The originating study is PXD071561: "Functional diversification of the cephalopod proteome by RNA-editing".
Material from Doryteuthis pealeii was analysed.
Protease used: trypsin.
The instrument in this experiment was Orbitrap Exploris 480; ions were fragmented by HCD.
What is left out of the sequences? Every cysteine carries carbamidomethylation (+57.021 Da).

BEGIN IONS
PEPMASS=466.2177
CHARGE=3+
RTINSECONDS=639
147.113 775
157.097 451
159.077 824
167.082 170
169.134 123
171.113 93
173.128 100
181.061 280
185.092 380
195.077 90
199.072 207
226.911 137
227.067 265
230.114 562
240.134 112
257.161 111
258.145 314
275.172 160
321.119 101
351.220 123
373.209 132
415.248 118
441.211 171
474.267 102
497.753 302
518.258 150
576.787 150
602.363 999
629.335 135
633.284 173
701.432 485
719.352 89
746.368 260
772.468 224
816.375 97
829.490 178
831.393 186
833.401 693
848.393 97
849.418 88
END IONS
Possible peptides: {"EDGTLRTM[+31.9898]NAEK": "40%", "other": "60%"}
Observed mass: 1395.631 Da
Identified fragments: 147.113 is y1; 227.067 is b2-H2O; 258.145 is y2-H2O; 441.211 is y7 2+; 497.753 is y8 2+; 576.787 is y10 2+